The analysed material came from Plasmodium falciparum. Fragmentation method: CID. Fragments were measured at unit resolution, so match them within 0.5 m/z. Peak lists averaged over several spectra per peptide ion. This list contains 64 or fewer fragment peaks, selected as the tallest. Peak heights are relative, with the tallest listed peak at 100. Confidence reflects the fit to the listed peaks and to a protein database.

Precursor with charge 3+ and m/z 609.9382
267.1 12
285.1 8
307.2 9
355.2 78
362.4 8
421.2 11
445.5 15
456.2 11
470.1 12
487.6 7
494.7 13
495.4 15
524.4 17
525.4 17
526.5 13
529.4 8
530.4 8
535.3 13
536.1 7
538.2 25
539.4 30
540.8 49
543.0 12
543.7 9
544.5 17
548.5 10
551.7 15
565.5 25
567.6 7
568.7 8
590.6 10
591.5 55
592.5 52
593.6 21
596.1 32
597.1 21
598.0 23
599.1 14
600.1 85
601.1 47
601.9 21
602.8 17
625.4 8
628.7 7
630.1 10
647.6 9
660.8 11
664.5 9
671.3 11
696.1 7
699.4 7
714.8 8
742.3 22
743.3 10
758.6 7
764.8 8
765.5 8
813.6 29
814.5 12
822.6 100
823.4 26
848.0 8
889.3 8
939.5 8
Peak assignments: 307.2 [y2], 421.2 [y3], 671.3 [y5], 742.3 [y6], 889.3 [y7], 494.7 [y8 2+], 551.7 [y9 2+], 764.8 [y13 2+], 822.6 [y14 2+], 625.4 [b6], 939.5 [b9], 543.7 [b10 2+], 660.8 [b12 2+], 743.3 [y6 isotope]
Peptide call: ALDTSHTNVM(+15.99)AYSNC(+57.02)K - 0.99
Elemental formula: C74H118N22O28S2
Intensity explained: 20%
Stretches of unproven order: A1-L2, T4-H6, C15-K16